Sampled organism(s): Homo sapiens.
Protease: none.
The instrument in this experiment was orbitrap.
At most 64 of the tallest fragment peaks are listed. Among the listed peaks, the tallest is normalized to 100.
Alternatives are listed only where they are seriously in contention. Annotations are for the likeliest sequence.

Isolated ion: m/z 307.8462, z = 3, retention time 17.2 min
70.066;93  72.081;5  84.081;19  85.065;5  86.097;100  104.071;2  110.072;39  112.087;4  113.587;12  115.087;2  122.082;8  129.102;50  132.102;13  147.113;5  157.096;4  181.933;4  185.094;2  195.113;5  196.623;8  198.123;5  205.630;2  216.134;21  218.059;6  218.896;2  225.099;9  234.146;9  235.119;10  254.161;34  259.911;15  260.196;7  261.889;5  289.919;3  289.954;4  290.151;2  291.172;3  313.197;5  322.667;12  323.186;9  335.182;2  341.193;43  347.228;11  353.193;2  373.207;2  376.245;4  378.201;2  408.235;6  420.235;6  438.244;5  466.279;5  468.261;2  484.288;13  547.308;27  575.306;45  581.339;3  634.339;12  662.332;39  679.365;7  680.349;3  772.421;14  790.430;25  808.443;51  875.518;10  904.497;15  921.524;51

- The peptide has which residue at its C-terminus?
  L/I, leucine or isoleucine.

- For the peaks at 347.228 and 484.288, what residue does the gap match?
  The difference is 137.060, which corresponds to histidine (H), residue mass 137.059.

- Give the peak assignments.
  132.10 y1; 260.20 y2; 347.23 y3; 484.29 y4; 581.34 y5; 291.17 y5 2+; 254.16 b2; 341.19 b3; 438.24 b4; 575.31 b5; 662.33 b6; 790.43 b7; 466.28 y4-H2O; 323.19 b3-H2O; 420.24 b4-H2O; 322.67 b6-H2O 2+; 772.42 b7-H2O; 313.20 a3; 547.31 a5; 634.34 a6; 921.52 precursor; 157.10 int(PS-CO); 185.09 int(PS); 198.12 int(SK-H2O); 216.13 int(SK); 225.10 int(HS); 235.12 int(PH); 335.18 int(HSK-H2O); 353.19 int(HSK); 70.07 immonium P; 84.08 immonium K-NH3; 86.10 immonium L/I; 110.07 immonium H; 112.09 immonium R-NH3

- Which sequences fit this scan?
  RPSPHSKL (confidence 99%)

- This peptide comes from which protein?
  Serine/threonine-protein kinase 25 (STK25, O00506), residues 326 to 333.

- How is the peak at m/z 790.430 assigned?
  Assignment for m/z 790.430: b7, i.e. the first 7 residues (RPSPHSK), charge 1+.